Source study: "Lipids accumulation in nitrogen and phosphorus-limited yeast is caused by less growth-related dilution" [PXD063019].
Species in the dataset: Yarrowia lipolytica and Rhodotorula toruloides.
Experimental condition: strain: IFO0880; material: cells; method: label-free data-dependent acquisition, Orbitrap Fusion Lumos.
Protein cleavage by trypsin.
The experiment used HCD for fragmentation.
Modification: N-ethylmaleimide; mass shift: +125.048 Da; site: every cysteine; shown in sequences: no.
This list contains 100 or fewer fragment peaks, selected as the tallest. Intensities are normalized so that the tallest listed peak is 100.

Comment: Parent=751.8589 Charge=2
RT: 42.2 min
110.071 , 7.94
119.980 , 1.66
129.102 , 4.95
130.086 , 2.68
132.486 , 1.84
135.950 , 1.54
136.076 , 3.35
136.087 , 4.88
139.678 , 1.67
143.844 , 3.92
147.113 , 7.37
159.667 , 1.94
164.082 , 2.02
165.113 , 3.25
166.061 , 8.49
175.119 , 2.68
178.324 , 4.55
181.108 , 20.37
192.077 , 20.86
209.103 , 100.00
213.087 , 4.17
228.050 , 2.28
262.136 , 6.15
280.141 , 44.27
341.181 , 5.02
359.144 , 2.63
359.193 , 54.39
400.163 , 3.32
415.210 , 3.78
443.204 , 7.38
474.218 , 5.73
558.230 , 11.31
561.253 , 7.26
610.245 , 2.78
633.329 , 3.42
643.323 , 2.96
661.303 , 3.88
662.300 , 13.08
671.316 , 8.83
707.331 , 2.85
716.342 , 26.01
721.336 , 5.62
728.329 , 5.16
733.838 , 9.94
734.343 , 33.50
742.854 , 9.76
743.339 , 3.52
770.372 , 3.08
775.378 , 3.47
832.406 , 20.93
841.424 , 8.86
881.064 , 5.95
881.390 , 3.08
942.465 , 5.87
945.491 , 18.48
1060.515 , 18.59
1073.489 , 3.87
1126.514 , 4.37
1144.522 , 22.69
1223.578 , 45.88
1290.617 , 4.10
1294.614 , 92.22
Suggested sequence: AHAYDLGLTSDPDK
Estimated probability: 99%
Mods: none | Formula: C65H99N17O24 | Calculated monoisotopic mass: 1501.7049 Da | Mass error: -1.1 ppm | Share of listed intensity explained: 81% | Bonds covered: 13 of 13 | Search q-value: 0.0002 | Neutral mass: 1501.703 Da | Order taken from the database: none
Fragment ions:
147.113 y1
262.136 y2
359.193 y3
474.218 y4
561.253 y5
662.300 y6
775.378 y7
832.406 y8
945.491 y9
1060.515 y10
1223.578 y11
1294.614 y12
716.342 y13 2+
209.103 b2
280.141 b3
443.204 b4
558.230 b5
671.316 b6
728.329 b7
841.424 b8
942.465 b9
1144.522 b11
129.102 y1-H2O
130.086 y1-NH3
341.181 y3-H2O
707.331 y13-H2O 2+
1126.514 b11-H2O
181.108 a2
415.210 a4
643.323 a6
742.854 parent-H2O 2+
743.339 parent-NH3 2+
213.087 internal DP
110.071 imm H
136.076 imm Y